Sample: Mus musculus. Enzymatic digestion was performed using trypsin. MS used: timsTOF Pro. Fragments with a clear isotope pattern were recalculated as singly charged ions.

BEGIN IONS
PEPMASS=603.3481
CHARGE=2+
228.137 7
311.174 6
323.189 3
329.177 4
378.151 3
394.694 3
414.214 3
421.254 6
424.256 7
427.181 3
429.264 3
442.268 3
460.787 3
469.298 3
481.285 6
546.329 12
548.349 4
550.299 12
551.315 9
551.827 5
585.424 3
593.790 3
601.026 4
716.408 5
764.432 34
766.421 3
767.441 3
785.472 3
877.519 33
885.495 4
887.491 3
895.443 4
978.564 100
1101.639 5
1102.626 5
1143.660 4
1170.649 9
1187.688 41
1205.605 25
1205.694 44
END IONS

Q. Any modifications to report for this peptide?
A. Yes, it bears hydroxyisobutyrylation on K5.

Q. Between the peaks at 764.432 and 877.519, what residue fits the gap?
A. Gap: 113.087 | Match: leucine or isoleucine (L/I) | Residue mass: 113.084

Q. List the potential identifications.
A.
#1 NLTLK(+86.04)EVFR, fairly confident

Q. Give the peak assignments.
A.
y7 978.56
precursor 1205.69
y5 764.43
y6 877.52
y8++ 546.33
y4 550.30
b4-H2O 424.26
b2 228.14
y3 421.25
b3-H2O 311.17
b3 329.18
b6-H2O 767.44
b4 442.27

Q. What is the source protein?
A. Guanine deaminase (Gda, Q9R111), residues 362 to 370.